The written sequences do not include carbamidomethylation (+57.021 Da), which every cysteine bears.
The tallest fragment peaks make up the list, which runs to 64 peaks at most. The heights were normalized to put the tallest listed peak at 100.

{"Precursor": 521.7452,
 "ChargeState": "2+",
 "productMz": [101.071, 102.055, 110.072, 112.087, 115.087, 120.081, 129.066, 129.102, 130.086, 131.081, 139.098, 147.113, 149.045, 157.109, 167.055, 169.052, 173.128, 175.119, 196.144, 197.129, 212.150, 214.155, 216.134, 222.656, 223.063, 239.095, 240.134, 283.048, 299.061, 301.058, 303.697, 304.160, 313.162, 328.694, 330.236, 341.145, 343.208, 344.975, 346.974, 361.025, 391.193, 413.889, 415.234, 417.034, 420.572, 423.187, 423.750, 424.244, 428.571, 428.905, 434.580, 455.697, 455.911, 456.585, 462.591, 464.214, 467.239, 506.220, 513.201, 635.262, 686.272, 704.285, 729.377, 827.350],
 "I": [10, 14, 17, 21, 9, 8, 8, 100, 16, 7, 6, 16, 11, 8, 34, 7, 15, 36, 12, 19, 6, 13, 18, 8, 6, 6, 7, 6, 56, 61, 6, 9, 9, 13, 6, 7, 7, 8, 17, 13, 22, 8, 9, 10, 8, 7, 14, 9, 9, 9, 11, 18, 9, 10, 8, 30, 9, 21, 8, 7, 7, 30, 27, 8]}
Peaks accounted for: no assignments
Call: no peptide assigned
Measured neutral mass: 1041.476 Da

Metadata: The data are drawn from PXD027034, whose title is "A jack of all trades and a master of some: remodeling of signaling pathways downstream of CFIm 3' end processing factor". The biological source of the sample is Homo sapiens. Instrument for these spectra: Q Exactive HF.